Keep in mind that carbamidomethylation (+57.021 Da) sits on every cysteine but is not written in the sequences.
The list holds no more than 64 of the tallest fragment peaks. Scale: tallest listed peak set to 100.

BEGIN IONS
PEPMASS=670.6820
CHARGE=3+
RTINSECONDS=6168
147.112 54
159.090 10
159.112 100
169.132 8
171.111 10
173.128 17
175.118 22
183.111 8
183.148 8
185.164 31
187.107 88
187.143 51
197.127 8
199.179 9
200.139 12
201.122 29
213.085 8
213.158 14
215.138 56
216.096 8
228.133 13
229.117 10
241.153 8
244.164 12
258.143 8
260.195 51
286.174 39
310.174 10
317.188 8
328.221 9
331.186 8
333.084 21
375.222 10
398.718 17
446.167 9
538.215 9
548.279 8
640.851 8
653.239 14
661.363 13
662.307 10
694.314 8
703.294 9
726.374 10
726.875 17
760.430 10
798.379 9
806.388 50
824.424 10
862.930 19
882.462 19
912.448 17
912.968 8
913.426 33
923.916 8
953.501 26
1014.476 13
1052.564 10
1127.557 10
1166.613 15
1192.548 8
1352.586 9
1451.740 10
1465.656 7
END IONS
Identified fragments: 147.112: y1, 260.195: y2, 375.222: y3, 882.462: y7, 953.501: y8, 1052.564: y9, 1166.613: y10, 1451.740: y13, 726.374: y13^2, 806.388: y14^2, 862.930: y15^2, 187.107: b2, 286.174: b3, 159.112: a2, 171.111: VA internal, 185.164: VL-CO internal, 200.139: LN-CO internal, 201.122: DL-CO internal, 213.158: VL internal, 228.133: LN internal, 229.117: DL internal, 333.084: CGD internal, 446.167: LCGD internal, 726.875: y13^2 isotope
Candidate: SVVLCGDLNVAHQEIDLK
Certainty: 99%
Calculated monoisotopic mass: 2009.0252 Da; Precursor mass error: -0.5 ppm; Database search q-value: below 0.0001; From protein: DNA-(apurinic or apyrimidinic site) endonuclease (APEX1, A0A671VI81); Protein positions: 257-274; Protein's organism: Sparus aurata

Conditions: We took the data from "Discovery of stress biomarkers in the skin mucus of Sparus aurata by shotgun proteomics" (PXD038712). This one is from Sparus aurata. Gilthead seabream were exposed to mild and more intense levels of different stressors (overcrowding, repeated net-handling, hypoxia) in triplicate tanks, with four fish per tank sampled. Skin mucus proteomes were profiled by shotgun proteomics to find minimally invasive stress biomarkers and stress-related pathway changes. The sample: material: skin mucus; treatment: hypoxia. Cleavage enzyme: trypsin. The peptides were measured on Q Exactive.